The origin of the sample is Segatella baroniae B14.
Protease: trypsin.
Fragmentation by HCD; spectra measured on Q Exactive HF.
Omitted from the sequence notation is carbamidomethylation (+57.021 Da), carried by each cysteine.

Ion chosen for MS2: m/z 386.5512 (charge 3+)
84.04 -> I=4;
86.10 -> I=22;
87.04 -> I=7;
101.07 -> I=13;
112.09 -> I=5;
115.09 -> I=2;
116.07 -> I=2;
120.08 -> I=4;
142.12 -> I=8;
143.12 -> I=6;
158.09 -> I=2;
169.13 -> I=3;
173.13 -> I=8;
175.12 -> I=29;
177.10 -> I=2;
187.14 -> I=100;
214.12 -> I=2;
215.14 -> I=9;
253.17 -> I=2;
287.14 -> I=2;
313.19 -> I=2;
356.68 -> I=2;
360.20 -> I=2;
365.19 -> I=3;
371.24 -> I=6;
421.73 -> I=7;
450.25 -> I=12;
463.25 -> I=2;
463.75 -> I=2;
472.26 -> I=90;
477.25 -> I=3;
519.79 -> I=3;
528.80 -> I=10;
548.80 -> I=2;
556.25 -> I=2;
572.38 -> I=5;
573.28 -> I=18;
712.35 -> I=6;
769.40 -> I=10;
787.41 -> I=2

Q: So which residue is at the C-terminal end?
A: Arginine (R).

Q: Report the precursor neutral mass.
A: The neutral mass is 1156.632 Da, from (m/z − 1.00728) × 3.

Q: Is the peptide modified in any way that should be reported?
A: No, there is none to report.

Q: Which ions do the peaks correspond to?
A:
175.12,y1
573.28,y4
287.14,y4^2
365.19,y5^2
421.73,y6^2
472.26,y7^2
528.80,y8^2
215.14,b2
158.09,y1-NH3
556.25,y4-NH3
712.35,y5-NH3
356.68,y5-NH3^2
463.25,y7-H2O^2
463.75,y7-NH3^2
519.79,y8-H2O^2
187.14,a2
371.24,int. TIR
86.10,Imm-L/I
112.09,Imm-R-NH3

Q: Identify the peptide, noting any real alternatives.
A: TITIRPWDR [99%]

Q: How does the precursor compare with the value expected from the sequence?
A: By calculation the m/z is 386.5524, which means an error of -3.0 ppm.